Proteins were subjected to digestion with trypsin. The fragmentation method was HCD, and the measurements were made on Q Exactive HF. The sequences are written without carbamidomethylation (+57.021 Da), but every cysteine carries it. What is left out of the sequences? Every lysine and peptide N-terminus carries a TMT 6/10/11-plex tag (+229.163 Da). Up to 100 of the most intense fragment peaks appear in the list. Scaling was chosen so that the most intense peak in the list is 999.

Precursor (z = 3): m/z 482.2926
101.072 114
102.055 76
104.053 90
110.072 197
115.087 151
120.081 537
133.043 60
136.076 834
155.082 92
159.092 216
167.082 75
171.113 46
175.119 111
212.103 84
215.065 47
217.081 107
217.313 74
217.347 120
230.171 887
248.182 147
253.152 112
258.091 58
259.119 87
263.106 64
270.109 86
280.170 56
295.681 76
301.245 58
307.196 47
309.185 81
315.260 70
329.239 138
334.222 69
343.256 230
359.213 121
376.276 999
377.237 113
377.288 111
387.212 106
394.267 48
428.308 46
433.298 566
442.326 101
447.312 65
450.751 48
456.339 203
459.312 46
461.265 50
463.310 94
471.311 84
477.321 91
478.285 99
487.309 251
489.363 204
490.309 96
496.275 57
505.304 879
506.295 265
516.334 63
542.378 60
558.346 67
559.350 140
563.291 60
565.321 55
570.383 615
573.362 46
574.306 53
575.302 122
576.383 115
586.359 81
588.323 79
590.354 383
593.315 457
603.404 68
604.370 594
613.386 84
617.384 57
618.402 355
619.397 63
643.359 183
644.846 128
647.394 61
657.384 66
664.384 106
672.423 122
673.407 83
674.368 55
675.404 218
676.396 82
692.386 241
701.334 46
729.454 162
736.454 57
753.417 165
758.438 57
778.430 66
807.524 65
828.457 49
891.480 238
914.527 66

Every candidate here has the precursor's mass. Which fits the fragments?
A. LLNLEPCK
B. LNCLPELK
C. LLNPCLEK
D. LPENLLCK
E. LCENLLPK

C, which is LLNPCLEK. Match counts for b and y ions: 4 for A, 4 for B, 6 for C, 2 for D and 2 for E.

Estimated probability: 0.95
Ions assigned: 376.276: y1; 230.171: cleaved tag; 570.383: b3; 618.402: y3; 487.309: y2-H2O; 343.256: b1; 456.339: b2; 102.055: imm(E); 315.260: a1; 778.430: y4; 133.043: imm(C(cam))